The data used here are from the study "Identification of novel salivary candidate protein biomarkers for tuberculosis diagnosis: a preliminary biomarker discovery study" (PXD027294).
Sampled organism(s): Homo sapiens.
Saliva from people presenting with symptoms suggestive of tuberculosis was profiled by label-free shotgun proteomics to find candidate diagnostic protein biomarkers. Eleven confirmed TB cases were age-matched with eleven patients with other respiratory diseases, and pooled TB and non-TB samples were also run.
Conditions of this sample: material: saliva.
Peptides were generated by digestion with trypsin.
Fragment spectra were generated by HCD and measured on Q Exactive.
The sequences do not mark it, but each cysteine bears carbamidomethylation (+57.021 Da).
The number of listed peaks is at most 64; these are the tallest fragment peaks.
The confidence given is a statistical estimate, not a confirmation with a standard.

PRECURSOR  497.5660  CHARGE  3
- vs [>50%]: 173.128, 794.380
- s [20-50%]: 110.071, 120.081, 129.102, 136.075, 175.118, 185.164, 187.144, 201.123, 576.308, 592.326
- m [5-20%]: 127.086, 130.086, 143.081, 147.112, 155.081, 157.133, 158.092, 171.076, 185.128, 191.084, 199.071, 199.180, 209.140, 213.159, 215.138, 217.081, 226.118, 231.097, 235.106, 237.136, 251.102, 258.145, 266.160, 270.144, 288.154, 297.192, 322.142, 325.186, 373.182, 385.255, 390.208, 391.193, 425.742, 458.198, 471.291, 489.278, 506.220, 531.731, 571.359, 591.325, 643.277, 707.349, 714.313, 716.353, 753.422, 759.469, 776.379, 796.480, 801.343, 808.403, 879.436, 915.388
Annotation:
m/z 175.118: y1+ +R
m/z 391.193: y3+ +TD
m/z 506.220: y4+ +D
m/z 643.277: y5+ +H
m/z 322.142: y5++
m/z 714.313: y6+ +A
m/z 801.343: y7+ +S
m/z 915.388: y8+ +N
m/z 458.198: y8++
m/z 531.731: y9++ +F
m/z 213.159: b2+ +VI
m/z 158.092: y1-NH3+
m/z 373.182: y3-H2O+
m/z 185.164: a2+
m/z 110.071: Imm-H
m/z 120.081: Imm-F
ID: VITN(deam)FNSAHDTDR - 95%
Calculated monoisotopic mass: 1489.6797 Da
Mass error: -2.4 ppm
Bonds covered: 9 of 12
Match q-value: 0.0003
Protein's organism: Homo sapiens
Residues the ladder does not order: V1-I2, T3-N4, T11-D12